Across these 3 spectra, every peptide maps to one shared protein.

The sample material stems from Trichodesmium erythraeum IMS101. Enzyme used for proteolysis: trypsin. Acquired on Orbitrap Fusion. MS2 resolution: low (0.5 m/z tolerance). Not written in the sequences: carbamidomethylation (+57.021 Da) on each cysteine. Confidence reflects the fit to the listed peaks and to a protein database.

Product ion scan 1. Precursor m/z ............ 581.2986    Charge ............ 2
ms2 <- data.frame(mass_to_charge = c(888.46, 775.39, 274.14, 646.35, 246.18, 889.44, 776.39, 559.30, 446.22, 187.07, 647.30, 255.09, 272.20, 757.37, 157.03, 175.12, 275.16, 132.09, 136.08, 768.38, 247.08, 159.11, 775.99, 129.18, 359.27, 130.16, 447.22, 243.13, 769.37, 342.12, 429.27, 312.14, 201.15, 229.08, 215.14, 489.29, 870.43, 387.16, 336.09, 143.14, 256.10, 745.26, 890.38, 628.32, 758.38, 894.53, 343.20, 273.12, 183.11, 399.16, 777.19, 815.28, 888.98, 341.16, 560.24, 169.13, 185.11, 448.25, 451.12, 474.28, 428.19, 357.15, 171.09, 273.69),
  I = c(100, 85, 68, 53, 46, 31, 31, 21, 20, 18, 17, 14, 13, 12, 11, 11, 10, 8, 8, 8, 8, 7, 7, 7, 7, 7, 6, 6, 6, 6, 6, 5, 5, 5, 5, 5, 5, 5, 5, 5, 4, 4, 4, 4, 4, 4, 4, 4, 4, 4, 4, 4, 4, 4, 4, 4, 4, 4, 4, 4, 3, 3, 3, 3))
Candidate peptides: {"SWIESLSSPR": "99%"}
Explained peaks: 175.12 [y1], 272.20 [y2], 446.22 [y4], 559.30 [y5], 646.35 [y6], 775.39 [y7], 888.46 [y8], 274.14 [b2], 387.16 [b3], 157.03 [y1-H2O], 255.09 [y2-NH3], 341.16 [y3-H2O], 428.19 [y4-H2O], 429.27 [y4-NH3], 628.32 [y6-H2O], 757.37 [y7-H2O], 870.43 [y8-H2O], 246.18 [a2], 159.11 [imm(W)], 447.22 [y4 iso1], 560.24 [y5 iso1], 647.30 [y6 iso1]

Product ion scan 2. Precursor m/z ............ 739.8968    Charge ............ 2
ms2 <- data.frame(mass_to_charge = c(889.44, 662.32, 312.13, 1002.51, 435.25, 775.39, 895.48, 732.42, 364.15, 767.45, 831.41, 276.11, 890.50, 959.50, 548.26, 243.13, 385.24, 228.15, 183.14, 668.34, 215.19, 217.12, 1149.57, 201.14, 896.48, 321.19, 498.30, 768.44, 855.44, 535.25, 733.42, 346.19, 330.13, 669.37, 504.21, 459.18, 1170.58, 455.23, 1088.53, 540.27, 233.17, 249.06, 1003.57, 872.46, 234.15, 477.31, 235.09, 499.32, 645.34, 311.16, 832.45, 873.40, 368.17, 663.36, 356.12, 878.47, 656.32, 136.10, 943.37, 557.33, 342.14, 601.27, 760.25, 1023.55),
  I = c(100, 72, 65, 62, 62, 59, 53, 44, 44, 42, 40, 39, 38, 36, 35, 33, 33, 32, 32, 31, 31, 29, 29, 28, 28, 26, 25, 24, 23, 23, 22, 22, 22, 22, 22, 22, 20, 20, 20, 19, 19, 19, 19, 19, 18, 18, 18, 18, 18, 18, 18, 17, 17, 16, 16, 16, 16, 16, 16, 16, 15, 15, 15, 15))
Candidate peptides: {"ISEFLNLNINSSK": "99%"}
Explained peaks: 234.15 [y2], 321.19 [y3], 435.25 [y4], 548.26 [y5], 662.32 [y6], 775.39 [y7], 889.44 [y8], 1002.51 [y9], 1149.57 [y10], 201.14 [b2], 330.13 [b3], 477.31 [b4], 217.12 [y2-NH3], 645.34 [y6-NH3], 872.46 [y8-NH3], 183.14 [b2-H2O], 312.13 [b3-H2O], 459.18 [b4-H2O], 663.36 [y6 iso1], 890.50 [y8 iso1], 1003.57 [y9 iso1]

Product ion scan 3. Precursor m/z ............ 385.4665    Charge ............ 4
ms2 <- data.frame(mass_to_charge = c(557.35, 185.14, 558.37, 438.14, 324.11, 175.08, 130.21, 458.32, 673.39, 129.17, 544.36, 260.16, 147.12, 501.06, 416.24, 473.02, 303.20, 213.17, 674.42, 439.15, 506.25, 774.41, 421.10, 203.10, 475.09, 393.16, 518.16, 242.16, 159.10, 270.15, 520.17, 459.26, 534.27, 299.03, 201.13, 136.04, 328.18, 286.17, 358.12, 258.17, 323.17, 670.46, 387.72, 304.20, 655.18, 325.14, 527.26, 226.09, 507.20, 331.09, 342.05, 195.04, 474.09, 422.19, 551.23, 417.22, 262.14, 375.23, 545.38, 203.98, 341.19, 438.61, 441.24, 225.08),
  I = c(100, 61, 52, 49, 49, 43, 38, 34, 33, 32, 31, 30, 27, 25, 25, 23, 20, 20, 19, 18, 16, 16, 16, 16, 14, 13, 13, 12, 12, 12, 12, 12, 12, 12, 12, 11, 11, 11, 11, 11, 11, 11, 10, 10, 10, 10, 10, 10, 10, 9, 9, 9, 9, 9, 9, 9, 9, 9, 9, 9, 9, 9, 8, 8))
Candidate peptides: {"WHNLLTTEQLKR": "99%"}
Explained peaks: 175.08 [y1], 303.20 [y2], 416.24 [y3], 544.36 [y4], 673.39 [y5], 774.41 [y6], 387.72 [y6++], 324.11 [b2], 438.14 [b3], 551.23 [b4], 286.17 [y2-NH3], 527.26 [y4-NH3], 421.10 [b3-NH3], 159.10 [imm(W)], 417.22 [y3 iso1], 545.38 [y4 iso1], 674.42 [y5 iso1]

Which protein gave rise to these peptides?
Sulfotransferase (Tery_2110, Q113H8).

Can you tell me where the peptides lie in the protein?
SWIESLSSPR (85-94), ISEFLNLNINSSK (202-214), WHNLLTTEQLKR (254-265).

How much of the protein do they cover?
35 of its 297 residues (12%).